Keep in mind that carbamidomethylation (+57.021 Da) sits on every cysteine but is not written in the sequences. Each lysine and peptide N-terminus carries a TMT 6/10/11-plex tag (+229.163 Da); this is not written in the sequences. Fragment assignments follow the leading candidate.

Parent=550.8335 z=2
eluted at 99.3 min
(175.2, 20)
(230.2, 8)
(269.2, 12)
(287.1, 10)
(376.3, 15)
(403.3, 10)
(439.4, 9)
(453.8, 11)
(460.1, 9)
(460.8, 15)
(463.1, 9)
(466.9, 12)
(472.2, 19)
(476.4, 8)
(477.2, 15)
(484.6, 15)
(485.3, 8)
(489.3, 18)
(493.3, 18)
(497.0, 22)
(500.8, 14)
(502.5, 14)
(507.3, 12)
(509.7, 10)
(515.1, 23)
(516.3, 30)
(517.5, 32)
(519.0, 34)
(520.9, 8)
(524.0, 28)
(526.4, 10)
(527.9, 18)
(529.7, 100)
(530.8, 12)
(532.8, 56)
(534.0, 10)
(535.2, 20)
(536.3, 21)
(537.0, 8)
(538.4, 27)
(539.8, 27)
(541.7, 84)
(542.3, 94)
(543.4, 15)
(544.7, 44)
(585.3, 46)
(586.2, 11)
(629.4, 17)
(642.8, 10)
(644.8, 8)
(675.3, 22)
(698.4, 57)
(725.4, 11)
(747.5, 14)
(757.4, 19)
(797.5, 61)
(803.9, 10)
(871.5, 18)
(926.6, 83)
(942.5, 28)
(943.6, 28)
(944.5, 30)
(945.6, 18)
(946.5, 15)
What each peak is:
m/z 175.2: y1 +R
m/z 403.3: y3 +VE
m/z 516.3: y4 +L
m/z 629.4: y5 +I
m/z 757.4: y6 +Q
m/z 472.2: b2 +NQ
m/z 585.3: b3 +I
m/z 698.4: b4 +L
m/z 797.5: b5 +V
m/z 926.6: b6 +E
m/z 541.7: parent-H2O(2+)
m/z 586.2: b3 13C
Best candidate: NQILVER
Confidence: confident
Molecular formula: C45[13C]4H86N13[15N]O14
Calculated mass: 1099.6552 Da
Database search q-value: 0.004
Protein's organism: Rattus norvegicus
Termini: one end was not made by the enzyme
Stretches of unproven order: none

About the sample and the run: The biological material was derived from Rattus norvegicus. Experimental condition: strain: Han Wistar (RjHan:WI); time: 12 weeks on diet; diet: CDAA and CSAA animals mixed in one TMT plex. The proteins underwent trypsin digestion. For these measurements the instrument was Orbitrap Fusion Lumos and fragmentation was done by CID. Low-resolution MS/MS; allow 0.5 m/z on fragment masses.